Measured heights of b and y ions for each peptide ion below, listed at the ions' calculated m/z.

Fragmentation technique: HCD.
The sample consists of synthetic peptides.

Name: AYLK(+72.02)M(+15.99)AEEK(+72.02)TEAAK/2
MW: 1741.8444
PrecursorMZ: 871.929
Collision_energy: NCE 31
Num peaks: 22
147.11 40 y1
218.15 36 y2
235.11 100 b2
289.19 24 y3
348.19 20 b3
418.23 19 y4
489.24 2 y8²⁺
519.28 25 y5
548.31 15 b4
598.28 12 y10²⁺
695.34 13 b5
698.34 16 y11²⁺
719.39 16 y6
754.88 5 y12²⁺
836.41 5 y13²⁺
848.44 16 y7
977.48 35 y8
1024.47 4 b8
1048.52 61 y9
1195.55 57 y10
1395.67 6 y11
1508.75 2 y12

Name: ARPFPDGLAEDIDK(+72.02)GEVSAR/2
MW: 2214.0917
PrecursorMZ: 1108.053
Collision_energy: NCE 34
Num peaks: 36
175.12 24 y1
228.15 22 b2
246.16 4 y2
333.19 7 y3
432.26 17 y4
472.27 6 b4
561.30 2 y5
618.32 8 y6
684.35 100 b6
741.37 2 b7
799.40 1 b14²⁺
818.44 86 y7
827.91 2 b15²⁺
854.45 3 b8
872.42 5 y16²⁺
925.49 2 b9
933.46 9 y8
994.48 1 y18²⁺
1046.55 36 y9
1054.53 7 b10
1072.53 3 y19²⁺
1161.57 12 y10
1169.56 36 b11
1282.64 3 b12
1290.62 5 y11
1361.65 11 y12
1397.67 45 b13
1474.74 2 y13
1531.76 60 y14
1597.79 3 b14
1646.79 2 y15
1654.81 2 b15
1743.84 11 y16
1783.85 6 b16
1882.92 2 b17
1987.96 13 y18

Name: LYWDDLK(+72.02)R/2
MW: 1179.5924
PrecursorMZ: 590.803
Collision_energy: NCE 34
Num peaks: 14
175.12 11 y1
277.15 7 b2
375.24 5 y2
452.73 2 y6²⁺
463.23 1 b3
488.32 19 y3
534.26 1 y7²⁺
578.26 1 b4
603.35 28 y4
693.29 1 b5
718.37 46 y5
904.45 100 y6
1006.49 1 b7
1067.52 17 y7